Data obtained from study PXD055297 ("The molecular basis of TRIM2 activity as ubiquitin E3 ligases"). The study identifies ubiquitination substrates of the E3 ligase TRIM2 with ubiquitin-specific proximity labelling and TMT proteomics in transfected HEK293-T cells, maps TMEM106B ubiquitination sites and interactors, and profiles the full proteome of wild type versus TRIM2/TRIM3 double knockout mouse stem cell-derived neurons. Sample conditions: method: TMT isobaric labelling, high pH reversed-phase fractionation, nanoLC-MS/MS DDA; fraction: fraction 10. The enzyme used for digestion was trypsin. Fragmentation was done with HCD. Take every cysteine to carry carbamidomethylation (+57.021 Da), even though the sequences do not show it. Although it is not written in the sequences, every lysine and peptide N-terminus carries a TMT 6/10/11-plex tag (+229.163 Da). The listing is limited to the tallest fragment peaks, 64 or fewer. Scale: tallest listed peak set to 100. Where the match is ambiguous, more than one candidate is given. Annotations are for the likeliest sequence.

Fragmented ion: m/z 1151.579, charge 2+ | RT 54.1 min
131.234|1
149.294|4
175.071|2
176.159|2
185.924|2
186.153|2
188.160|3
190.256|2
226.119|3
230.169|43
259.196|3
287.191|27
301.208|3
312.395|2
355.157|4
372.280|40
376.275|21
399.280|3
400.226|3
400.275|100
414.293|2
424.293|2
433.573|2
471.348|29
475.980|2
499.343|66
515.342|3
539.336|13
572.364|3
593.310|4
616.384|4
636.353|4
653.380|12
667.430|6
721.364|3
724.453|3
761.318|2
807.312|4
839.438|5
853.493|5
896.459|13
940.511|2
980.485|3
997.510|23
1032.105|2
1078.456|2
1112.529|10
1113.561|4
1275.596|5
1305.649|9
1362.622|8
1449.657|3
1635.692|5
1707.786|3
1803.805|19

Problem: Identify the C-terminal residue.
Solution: K, lysine.

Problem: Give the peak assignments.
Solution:
y1 +K	376.275
y2 +Y	539.336
y3 +N	653.380
y5 +GE	839.438
y6 +G	896.459
y7 +T	997.510
y8 +D	1112.529
y9 +Y	1275.596
y10 +S	1362.622
y11 +S	1449.657
y15	1803.805
b1 +G	287.191
b2 +L	400.275
b3 +V	499.343
b5 +PA	667.430
b6 +G	724.453
b7 +E	853.493
b8 +S	940.511
b11 +SYD	1305.649
y3-NH3	636.353
y7-NH3	980.485
a1	259.196
a2	372.280
a3	471.348
int. SS	175.071
int. PAG	226.119
int. PAGE	355.157
cleaved tag	230.169

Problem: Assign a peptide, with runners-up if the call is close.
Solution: GLVPAGESSYDTGGENYK
P(correct): 0.99

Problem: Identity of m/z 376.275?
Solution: m/z 376.275 is due to y1, that is, the last residue (K), charge 1+.

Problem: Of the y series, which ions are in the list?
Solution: y1, y2, y3, y5, y6, y7, y8, y9, y10, y11 and y15.

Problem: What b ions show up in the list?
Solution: b1, b2, b3, b5, b6, b7, b8 and b11.

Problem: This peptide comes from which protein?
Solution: Latent-transforming growth factor beta-binding protein 1 (Ltbp1, Q8CG19, Mus musculus), residues 1397 to 1414.